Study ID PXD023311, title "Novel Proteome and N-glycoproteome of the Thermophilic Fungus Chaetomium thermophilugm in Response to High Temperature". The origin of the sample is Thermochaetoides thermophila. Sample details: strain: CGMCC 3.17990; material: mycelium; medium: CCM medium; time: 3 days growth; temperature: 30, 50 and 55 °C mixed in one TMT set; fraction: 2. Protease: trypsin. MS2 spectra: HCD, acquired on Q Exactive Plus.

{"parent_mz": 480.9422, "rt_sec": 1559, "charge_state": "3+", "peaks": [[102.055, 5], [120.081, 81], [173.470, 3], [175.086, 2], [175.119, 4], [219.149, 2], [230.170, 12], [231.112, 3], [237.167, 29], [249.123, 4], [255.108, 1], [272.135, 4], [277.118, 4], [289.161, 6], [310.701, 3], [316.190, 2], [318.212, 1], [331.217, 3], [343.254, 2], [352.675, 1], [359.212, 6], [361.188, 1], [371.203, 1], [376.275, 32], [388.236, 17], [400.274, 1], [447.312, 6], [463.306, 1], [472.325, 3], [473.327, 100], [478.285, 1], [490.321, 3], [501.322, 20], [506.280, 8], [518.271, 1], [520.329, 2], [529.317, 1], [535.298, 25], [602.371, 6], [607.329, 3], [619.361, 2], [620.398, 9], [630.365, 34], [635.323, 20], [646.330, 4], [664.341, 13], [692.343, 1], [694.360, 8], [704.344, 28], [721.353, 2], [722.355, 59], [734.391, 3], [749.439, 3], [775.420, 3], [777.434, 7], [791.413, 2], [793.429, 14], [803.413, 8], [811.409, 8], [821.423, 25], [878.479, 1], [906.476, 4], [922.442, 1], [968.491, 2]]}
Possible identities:
1. (tmt)-EFESVFPK(tmt) | 99%
Modified residues: a TMT 6/10/11-plex tag on the N-terminus and a TMT 6/10/11-plex tag on K8 | Theoretical neutral mass: 1439.8066 Da | Share of listed intensity explained: 69% | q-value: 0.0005 | Protein: Putative farnesyl pyrophosphate protein (CTHT_0028580, G0S7R8) | Protein's organism: Chaetomium thermophilum | Measured neutral mass: 1439.805 Da
Peak assignments:
| m/z | ion |
|---|---|
| 376.275 | y1 +K(tmt) |
| 473.327 | y2 +P |
| 237.167 | y2 2+ |
| 620.398 | y3 +F |
| 310.701 | y3 2+ |
| 359.212 | b1 +(tmt)-E |
| 506.280 | b2 +F |
| 635.323 | b3 +E |
| 722.355 | b4 +S |
| 821.423 | b5 +V |
| 968.491 | b6 +F |
| 704.344 | b4-H2O |
| 803.413 | b5-H2O |
| 331.217 | a1 |
| 478.285 | a2 |
| 607.329 | a3 |
| 694.360 | a4 |
| 793.429 | a5 |
| 249.123 | FE-CO internal |
| 277.118 | FE internal |
| 102.055 | imm(E) |
| 120.081 | imm(F) |
| 230.170 | cleaved tag |
Probably co-isolated: (tmt)-TGIEFEFVNR, 3+, precursor 480.93. Ions: y1 175.119, y2 289.161, b2 388.236, b3 501.322, y4 535.298, b4 630.365, y5 664.341, b5 777.434, y6 811.409, b6 906.476